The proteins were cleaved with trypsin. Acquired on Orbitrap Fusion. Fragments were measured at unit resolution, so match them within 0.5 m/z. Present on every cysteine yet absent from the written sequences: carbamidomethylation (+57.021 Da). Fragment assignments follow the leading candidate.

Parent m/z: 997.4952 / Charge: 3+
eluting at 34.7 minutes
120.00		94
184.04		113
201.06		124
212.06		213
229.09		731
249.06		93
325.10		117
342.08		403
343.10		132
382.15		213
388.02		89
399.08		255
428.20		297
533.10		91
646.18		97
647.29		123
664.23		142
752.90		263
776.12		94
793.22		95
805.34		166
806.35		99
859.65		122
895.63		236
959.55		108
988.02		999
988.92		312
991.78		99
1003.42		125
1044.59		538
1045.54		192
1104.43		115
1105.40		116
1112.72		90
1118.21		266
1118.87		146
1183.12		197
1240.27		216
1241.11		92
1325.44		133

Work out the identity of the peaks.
{"y3": 428.20, "y6": 805.34, "y12++": 752.90, "y15++": 895.63, "y16++": 959.55, "y17++": 988.02, "y18++": 1044.59, "y19++": 1118.21, "y21++": 1240.27, "y23++": 1325.44, "b2": 229.09, "b3": 342.08, "b4": 399.08, "b2-NH3": 212.06, "b3-NH3": 325.10, "b4-NH3": 382.15, "a2": 201.06, "prec-H2O+++": 991.78, "imm. F": 120.00, "y6 isotope": 806.35}

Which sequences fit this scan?
NNLGIDEFLGQATLPLNEMDVYDRPR (almost certain, 99%)

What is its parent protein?
Rab11 interacting protein, isoform A (Rip11, Q9VWS3, Drosophila melanogaster), residues 78 to 103.

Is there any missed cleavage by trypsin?
Zero missed sites.

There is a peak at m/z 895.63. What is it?
At m/z 895.63: y15++, corresponding to the last 15 residues (ATLPLNEMDVYDRPR), charge 2+.

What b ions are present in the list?
b2, b3 and b4.